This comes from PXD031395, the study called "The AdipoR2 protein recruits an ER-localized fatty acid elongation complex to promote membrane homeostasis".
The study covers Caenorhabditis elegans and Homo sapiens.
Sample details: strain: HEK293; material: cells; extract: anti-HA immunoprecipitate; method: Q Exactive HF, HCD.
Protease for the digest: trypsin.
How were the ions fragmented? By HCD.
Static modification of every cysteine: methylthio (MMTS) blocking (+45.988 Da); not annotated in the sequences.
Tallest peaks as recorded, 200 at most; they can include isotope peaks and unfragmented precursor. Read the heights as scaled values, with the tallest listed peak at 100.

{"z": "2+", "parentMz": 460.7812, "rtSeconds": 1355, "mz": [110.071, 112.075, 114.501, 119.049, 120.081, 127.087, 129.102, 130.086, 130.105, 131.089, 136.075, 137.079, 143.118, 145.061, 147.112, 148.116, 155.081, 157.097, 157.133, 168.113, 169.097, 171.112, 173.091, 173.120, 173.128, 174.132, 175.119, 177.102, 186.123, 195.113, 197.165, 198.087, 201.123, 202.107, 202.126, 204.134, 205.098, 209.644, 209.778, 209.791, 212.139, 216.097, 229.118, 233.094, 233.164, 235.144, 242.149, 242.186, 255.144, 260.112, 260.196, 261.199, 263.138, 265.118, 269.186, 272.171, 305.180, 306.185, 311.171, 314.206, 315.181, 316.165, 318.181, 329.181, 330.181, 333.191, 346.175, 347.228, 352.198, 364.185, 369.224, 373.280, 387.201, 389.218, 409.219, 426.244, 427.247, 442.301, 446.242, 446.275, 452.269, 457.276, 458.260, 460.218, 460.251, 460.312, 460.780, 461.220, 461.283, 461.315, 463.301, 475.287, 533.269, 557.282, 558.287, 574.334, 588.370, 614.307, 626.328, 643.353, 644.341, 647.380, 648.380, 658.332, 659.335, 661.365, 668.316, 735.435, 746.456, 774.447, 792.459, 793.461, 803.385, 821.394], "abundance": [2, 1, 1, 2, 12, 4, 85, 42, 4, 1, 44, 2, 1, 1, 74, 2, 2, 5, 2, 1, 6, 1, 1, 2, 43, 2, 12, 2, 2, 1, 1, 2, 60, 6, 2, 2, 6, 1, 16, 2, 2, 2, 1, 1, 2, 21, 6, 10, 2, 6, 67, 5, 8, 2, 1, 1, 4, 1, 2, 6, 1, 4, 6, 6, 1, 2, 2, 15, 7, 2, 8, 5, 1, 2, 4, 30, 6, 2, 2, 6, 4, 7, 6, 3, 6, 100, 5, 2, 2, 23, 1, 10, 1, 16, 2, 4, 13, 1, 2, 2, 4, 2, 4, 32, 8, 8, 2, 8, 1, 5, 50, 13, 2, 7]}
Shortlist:
1. KLFGSQLK (0.65)
2. KLFGQSLK (0.25)
The peaks leave doubt about the order of one residue pair.
Fragment assignments for the leading candidate:
- y1, 147.11
- y2, 260.20
- y4, 475.29
- y7, 792.46
- b2, 242.19
- b4, 446.28
- b6, 661.37
- b7, 774.45
- y1-H2O, 129.10
- y1-NH3, 130.09
- y4-H2O, 457.28
- y4-NH3, 458.26
- b6-H2O, 643.35
- b6-NH3, 644.34
- a7, 746.46
- precursor-NH3++, 452.27
- precursor++, 460.78
- SQL-H2O internal, 311.17
- LFG internal, 318.18
- SQL internal, 329.18
- immonium F, 120.08
- y1-H2O M+1, 130.11
- y1-NH3 M+1, 131.09
- y1 M+1, 148.12
- y2 M+1, 261.20
- SQL internal M+1, 330.18
- precursor++ M+1, 461.28
- y7 M+1, 793.46